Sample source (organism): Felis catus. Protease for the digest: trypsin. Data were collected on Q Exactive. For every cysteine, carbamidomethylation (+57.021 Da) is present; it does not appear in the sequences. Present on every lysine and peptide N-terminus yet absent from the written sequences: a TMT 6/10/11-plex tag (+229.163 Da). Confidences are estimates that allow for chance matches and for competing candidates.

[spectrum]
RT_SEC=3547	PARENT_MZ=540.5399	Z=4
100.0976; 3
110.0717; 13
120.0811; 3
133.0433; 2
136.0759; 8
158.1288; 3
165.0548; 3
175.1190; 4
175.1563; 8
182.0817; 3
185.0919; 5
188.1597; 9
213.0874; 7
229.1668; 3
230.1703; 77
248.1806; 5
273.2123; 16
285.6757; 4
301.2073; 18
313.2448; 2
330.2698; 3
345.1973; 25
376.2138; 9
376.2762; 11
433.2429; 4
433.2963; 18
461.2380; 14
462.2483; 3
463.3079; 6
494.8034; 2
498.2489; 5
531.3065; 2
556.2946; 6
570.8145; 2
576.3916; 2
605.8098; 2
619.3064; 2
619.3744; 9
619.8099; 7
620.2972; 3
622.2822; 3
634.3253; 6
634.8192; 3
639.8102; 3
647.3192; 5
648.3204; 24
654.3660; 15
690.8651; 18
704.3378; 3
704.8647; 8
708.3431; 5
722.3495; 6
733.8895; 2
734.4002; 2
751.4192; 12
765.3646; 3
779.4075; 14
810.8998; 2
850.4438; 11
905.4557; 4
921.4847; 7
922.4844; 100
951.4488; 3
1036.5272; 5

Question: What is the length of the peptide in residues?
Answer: Residues: 14.

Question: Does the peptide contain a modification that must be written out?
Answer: No, there is none to report.

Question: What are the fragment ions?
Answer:
mz,ion
182.0817,y1
654.3660,y3
751.4192,y4
376.2138,y4^2
733.8895,y10^2
345.1973,b1
556.2946,b3
619.8099,b8^2
648.3204,b9^2
704.8647,b10^2
810.8998,b12^2
734.4002,y4-NH3
850.4438,y12-H2O^2
498.2489,b6-NH3^2
639.8102,b9-NH3^2
110.0717,imm. H
136.0759,imm. Y
230.1703,cleaved tag

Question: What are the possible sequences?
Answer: DPNHYRPEGLPDKY
Chance of being right: 0.99

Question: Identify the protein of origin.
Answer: Serum amyloid A protein (SAA, Q1T772), residues 116 to 129.